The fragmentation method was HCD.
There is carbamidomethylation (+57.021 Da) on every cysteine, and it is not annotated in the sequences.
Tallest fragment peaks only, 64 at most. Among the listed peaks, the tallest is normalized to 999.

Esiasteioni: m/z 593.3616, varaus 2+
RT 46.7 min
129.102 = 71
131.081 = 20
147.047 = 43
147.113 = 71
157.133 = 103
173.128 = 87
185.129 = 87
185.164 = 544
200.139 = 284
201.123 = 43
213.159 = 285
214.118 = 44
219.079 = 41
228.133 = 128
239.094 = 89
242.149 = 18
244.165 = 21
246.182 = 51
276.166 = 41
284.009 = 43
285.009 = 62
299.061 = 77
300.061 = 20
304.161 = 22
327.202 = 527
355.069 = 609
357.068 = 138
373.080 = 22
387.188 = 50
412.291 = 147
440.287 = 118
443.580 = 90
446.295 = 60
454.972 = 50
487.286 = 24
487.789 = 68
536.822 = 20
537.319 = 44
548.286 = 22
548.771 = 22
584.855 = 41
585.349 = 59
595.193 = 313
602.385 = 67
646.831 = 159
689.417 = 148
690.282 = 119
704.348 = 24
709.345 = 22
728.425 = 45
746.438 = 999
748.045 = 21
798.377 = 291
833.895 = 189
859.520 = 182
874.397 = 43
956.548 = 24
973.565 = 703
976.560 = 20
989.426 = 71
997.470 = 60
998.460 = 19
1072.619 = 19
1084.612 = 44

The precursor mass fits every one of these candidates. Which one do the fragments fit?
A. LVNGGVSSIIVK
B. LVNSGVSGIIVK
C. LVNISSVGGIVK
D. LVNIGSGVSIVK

Best fit: D
A count of matched b and y ions gives 9 for A, 9 for B, 11 for C and 13 for D.

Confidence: 99%
Peaks accounted for: 129.102 y(1)-H2O | 147.113 y(1) | 173.128 internal SI-CO | 185.164 a(2) | 200.139 internal NI-CO | 201.123 internal SI | 213.159 b(2) | 214.118 internal VN | 228.133 internal NI | 246.182 y(2) | 327.202 b(3) | 412.291 a(4) | 440.287 b(4) | 446.295 y(4) | 487.286 y(10)++ | 536.822 y(11)++ | 602.385 y(6) | 689.417 y(7) | 728.425 y(8)-H2O | 746.438 y(8) | 859.520 y(9) | 973.565 y(10)